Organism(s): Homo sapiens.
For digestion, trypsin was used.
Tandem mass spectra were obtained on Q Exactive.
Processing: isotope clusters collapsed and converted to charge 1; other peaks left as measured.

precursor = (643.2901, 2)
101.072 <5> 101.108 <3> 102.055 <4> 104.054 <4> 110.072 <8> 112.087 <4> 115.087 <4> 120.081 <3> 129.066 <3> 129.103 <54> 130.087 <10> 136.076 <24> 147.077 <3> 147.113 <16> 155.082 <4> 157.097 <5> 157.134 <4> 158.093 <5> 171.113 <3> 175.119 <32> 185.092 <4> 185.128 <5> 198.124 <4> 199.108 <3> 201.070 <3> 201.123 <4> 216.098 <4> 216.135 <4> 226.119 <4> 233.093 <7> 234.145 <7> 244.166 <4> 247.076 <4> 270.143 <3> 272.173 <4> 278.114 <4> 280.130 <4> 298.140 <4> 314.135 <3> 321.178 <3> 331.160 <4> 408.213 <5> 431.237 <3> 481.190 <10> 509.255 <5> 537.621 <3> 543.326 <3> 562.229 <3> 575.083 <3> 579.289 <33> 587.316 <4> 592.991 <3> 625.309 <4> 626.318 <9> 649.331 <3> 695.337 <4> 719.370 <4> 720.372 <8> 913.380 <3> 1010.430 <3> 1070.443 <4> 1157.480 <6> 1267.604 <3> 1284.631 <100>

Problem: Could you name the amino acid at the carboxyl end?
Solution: K (lysine).

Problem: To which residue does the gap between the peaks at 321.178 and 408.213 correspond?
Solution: That is a gap of 87.035, so it matches serine (S) (residue mass 87.032).

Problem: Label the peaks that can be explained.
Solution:
101.108: a1
102.055: imm E
104.054: imm M
129.103: y1-H2O
130.087: y1-NH3
147.113: y1
198.124: b2-H2O
199.108: b2-NH3
216.135: b2
234.145: y2
314.135: b3-NH3
321.178: y3
331.160: b3
408.213: y4
509.255: y5
695.337: y6
1070.443: y9
1157.480: y10

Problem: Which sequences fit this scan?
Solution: KSDMEWTSSSK
Posterior probability: 0.99
Could also be: -